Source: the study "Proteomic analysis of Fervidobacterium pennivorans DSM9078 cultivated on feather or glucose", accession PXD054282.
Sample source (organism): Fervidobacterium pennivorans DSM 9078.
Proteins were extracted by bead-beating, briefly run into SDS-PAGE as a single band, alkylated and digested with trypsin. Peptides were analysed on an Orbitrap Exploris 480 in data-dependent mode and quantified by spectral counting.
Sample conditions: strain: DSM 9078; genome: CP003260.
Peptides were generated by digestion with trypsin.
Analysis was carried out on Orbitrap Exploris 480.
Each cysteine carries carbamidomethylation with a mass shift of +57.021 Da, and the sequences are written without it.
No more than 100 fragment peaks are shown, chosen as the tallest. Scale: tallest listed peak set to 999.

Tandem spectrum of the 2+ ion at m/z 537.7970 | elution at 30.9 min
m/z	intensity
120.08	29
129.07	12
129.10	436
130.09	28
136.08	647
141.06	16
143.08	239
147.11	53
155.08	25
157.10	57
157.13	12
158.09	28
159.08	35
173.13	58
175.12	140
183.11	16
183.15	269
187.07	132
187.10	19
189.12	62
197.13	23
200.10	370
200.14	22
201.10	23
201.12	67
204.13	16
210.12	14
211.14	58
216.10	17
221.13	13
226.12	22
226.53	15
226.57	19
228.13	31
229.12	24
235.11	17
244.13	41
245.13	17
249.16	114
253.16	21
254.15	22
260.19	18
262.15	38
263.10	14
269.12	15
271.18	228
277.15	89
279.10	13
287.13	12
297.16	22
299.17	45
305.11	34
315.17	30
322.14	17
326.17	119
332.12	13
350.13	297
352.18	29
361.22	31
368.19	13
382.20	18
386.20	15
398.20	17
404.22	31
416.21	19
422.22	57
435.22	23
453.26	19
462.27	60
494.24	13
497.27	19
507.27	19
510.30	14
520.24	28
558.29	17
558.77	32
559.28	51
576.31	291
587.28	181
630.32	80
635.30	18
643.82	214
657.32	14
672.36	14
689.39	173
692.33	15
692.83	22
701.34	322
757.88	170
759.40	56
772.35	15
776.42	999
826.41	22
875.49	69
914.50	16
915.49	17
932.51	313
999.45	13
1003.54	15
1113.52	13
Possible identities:
#1 AAGVSINTVSR	99%
Elemental formula: C44H79N15O16
Explained intensity: 43%
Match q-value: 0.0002
Protein match: Transcriptional regulator (Ferpe_0847, H9UBS0)
Location: 13-23
Protein's organism: Fervidobacterium pennivorans
Precursor neutral mass: 1073.579 Da
Residues the ladder does not order: none
Ion assignments:
ion	m/z
y1+	175.12
y2+	262.15
y3+	361.22
y4+	462.27
y5+	576.31
y6+	689.39
y7+	776.42
y8+	875.49
y9+	932.51
y10+	1003.54
b2+	143.08
b3+	200.10
b4+	299.17
b5+	386.20
y1-NH3+	158.09
y2-NH3+	245.13
y5-H2O+	558.29
y5-NH3+	559.28
y6-NH3+	672.36
y7-NH3+	759.40
y9-H2O+	914.50
y9-NH3+	915.49
b5-H2O+	368.19
a4+	271.18
internal GVS-H2O	226.12
internal AGV	228.13
internal GVS	244.13
internal SIN-H2O	297.16
internal SIN	315.17
internal SINT	416.21